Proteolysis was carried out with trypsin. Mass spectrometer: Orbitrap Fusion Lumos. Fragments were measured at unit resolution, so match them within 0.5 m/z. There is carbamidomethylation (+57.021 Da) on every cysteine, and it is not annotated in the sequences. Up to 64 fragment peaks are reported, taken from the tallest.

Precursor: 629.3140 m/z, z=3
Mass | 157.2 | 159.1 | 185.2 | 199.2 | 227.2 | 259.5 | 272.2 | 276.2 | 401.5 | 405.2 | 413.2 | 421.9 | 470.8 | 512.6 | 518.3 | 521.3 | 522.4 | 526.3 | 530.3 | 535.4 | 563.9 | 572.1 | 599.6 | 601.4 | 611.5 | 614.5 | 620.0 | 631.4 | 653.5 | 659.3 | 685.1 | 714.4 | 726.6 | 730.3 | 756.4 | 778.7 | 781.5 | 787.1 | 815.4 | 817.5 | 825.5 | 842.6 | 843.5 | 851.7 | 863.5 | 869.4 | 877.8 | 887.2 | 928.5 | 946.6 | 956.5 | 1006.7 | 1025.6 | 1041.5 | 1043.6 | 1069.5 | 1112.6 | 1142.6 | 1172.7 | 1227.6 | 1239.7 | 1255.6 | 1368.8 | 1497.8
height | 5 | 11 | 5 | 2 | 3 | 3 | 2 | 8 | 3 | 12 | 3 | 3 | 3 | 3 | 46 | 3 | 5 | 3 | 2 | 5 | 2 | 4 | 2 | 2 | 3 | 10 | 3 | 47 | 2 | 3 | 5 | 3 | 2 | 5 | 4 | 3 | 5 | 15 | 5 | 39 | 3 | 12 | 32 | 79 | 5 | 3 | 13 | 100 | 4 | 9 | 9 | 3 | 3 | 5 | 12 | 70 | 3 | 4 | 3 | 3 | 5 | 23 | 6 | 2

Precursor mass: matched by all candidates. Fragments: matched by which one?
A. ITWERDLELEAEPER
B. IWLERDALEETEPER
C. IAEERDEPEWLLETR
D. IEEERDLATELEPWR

IAEERDEPEWLLETR (C).

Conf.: 99%
Fragment assignments:
y2: 276.2
y3: 405.2
y4: 518.3
y5: 631.4
y6: 817.5
y7: 946.6
y8: 1043.6
y8²⁺: 522.4
y9: 1172.7
y12²⁺: 787.1
y13²⁺: 851.7
y14²⁺: 887.2
b2: 185.2
b6: 714.4
b7: 843.5
b8²⁺: 470.8
b9: 1069.5
b9²⁺: 535.4
b10: 1255.6
b11: 1368.8
b11²⁺: 685.1
y5-NH3: 614.5
y7-H2O: 928.5
y8-H2O: 1025.6
y13-H2O²⁺: 842.6
y14-H2O²⁺: 877.8
b7-H2O: 825.5
b9-H2O²⁺: 526.3
imm W: 159.1